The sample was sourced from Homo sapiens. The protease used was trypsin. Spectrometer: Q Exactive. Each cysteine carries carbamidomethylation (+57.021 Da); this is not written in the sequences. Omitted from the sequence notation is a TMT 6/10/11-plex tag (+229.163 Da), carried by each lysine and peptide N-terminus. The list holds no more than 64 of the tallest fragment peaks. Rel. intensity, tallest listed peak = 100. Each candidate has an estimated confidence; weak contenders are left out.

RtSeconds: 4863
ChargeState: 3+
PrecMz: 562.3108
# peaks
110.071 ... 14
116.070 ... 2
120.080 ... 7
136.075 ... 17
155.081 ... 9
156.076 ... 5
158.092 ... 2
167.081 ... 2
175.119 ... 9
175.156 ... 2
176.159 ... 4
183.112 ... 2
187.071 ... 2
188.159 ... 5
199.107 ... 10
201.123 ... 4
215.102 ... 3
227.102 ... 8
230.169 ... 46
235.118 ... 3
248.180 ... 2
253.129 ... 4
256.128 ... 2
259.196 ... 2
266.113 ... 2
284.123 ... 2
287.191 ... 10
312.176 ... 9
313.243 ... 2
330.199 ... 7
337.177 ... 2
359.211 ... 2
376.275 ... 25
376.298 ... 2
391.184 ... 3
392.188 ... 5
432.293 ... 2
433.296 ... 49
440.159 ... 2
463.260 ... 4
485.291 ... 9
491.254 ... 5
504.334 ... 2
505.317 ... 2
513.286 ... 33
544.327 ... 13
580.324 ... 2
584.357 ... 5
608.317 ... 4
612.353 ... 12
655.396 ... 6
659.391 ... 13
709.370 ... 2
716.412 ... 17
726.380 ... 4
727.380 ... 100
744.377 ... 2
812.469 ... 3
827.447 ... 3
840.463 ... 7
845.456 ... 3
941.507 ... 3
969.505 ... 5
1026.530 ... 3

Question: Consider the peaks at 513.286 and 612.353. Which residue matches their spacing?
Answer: Subtraction gives 99.067, which matches the residue mass of valine (V) (99.068).

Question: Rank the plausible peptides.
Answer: GPEVDIEGPEGK [confident]

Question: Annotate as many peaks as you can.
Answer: y1 at 376.275, y2 at 433.296, y4 at 659.391, y4^2 at 330.199, y5 at 716.412, y6 at 845.456, b1 at 287.191, b3 at 513.286, b4 at 612.353, b5 at 727.380, b6 at 840.463, b7 at 969.505, b8 at 1026.530, y3-H2O at 544.327, y6-H2O at 827.447, y7-NH3 at 941.507, b5-H2O at 709.370, a1 at 259.196, a3 at 485.291, a4 at 584.357, a6 at 812.469, int(GP) at 155.081, int(EG) at 187.071, int(PE-CO) at 199.107, int(VD) at 215.102, int(PE) at 227.102, int(EGP-H2O) at 266.113, int(EGP) at 284.123, cleaved tag at 230.169

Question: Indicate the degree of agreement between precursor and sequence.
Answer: The deviation from the calculated m/z of 562.3101 is +1.2 ppm.

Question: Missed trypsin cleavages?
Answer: No, none.